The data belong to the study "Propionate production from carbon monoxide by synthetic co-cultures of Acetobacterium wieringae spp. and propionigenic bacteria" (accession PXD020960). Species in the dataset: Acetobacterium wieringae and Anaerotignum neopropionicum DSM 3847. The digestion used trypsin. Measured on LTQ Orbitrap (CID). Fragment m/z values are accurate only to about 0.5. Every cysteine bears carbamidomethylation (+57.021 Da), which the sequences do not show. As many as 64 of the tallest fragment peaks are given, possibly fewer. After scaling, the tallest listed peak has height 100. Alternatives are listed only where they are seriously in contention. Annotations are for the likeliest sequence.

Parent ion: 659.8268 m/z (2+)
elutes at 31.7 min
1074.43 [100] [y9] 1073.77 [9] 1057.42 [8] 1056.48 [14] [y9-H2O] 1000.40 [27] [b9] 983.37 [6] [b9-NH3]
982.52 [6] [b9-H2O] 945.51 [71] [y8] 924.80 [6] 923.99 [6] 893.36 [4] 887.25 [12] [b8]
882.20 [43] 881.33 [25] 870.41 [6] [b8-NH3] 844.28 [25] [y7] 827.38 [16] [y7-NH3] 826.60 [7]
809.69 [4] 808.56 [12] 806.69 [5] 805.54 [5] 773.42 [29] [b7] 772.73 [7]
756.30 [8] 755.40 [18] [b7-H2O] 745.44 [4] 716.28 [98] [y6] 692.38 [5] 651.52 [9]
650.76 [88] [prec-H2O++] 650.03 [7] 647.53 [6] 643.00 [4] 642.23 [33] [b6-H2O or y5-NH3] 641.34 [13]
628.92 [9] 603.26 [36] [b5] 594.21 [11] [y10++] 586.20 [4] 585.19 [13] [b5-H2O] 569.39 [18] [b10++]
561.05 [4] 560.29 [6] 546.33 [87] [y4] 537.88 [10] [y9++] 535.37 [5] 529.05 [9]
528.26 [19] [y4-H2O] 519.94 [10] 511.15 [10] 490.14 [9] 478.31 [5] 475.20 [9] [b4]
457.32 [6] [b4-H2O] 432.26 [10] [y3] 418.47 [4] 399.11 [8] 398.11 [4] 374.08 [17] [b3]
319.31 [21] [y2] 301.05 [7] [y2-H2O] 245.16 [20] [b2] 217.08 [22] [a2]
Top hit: MIETQGLNIHY
Assignment confidence: 99%
Matched intensity: 75%
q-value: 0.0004
Protein match: 3-deoxy-7-phosphoheptulonate synthase (aroF, A0A1F2PIE3)
Protein's organism: Acetobacterium wieringae
Neutral mass: 1317.639 Da